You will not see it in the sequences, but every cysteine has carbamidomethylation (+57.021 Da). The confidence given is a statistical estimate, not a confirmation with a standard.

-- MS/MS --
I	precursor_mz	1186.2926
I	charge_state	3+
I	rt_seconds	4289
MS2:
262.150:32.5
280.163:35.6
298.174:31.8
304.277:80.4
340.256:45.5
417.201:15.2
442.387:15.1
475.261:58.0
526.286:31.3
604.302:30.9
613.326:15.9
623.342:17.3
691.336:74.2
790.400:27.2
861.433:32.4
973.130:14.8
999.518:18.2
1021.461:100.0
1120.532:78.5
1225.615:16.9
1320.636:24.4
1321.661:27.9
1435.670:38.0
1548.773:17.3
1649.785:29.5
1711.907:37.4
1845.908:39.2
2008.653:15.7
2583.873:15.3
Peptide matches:
- LLLFPEPPLLSDASFAPVTIDSLVCAVSEGGVSR, 0.90
Modified residues: only the fixed ones
Theoretical neutral mass: 3555.8535 Da
Share of listed intensity explained: 75%
Bond coverage: 14 of 33
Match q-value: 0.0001
From protein: Ubiquitin carboxyl-terminal hydrolase family 2 protein (TGGT1_289330, S7UQR8)
Position in protein: 1873-1906
Taxon: Toxoplasma gondii
Observed mass: 3555.856 Da
Stretches of unproven order: F4-A16, P17-V18, S22-L23, G30-V32, S33-R34
Peak labels:
y2 262.150
internal-PVT-H2O 280.163
internal-PVT 298.174
b3 340.256
y5 475.261
internal-PLLSD 526.286
y6 604.302
y7 691.336
y8 790.400
y9 861.433
y10 1021.461
y11 1120.532
y13 1320.636
y14 1435.670
y15 1548.773
y16 1649.785
b16 1711.907
y18 1845.908

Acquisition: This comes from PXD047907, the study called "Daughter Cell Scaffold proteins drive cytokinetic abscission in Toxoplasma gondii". Species: Toxoplasma gondii GT1. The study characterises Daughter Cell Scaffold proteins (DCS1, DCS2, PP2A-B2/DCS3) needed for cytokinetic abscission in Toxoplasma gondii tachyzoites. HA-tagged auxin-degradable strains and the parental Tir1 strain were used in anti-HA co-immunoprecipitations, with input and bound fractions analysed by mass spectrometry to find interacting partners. Recorded for this sample: material: tachyzoites. The digest was prepared with trypsin. Acquisition instrument: Q Exactive.